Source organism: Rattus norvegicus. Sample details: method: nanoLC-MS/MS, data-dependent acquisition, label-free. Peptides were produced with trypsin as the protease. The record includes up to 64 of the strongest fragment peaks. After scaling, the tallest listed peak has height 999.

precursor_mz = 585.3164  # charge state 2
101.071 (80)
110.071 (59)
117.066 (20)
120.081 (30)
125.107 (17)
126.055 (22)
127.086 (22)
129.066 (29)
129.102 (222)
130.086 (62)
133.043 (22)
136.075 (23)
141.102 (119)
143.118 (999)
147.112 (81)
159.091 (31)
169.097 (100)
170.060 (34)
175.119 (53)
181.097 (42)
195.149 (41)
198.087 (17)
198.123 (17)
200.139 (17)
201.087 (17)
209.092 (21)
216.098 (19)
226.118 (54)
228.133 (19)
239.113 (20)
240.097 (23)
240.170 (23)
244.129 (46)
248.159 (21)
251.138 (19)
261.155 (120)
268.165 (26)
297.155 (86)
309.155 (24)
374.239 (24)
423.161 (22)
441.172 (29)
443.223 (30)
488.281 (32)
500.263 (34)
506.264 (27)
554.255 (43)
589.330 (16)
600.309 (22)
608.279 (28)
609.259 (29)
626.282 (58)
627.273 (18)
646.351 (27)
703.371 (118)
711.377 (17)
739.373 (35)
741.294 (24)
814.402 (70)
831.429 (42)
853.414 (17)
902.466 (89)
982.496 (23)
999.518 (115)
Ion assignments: {"y1 +K": 147.112, "y2 +N": 261.155, "y3 +I": 374.239, "y4 +N": 488.281, "y5 +T": 589.330, "y6 +G": 646.351, "y7 +G": 703.371, "y8 +Q": 831.429, "y9 +A": 902.466, "y10 +P": 999.518, "y10^2": 500.263, "b2 +[+57.0215]-IP": 268.165, "y1-H2O": 129.102, "y1-NH3": 130.086, "y2-NH3": 244.129, "y8-NH3": 814.402, "y9-NH3^2": 443.223, "y10-NH3": 982.496, "a1": 143.118, "a2": 240.170, "PA-CO internal": 141.102, "PA internal": 169.097, "TN-H2O internal": 198.087, "NI-CO internal": 200.139, "TN internal": 216.098, "NI internal": 228.133, "PAQ internal": 297.155, "immonium Q": 101.071}
Ranked matches:
1. [+57.0215]-IPAQGGTNINK, probability 0.90
PTMs: carbamidomethylation on the N-terminus
Formula: C49H84N16O17
Theoretical neutral mass: 1168.6200 Da
Cleavages seen: 10 of 10
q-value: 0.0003
Protein's organism: Rattus norvegicus
Order not fixed by the main ion series: none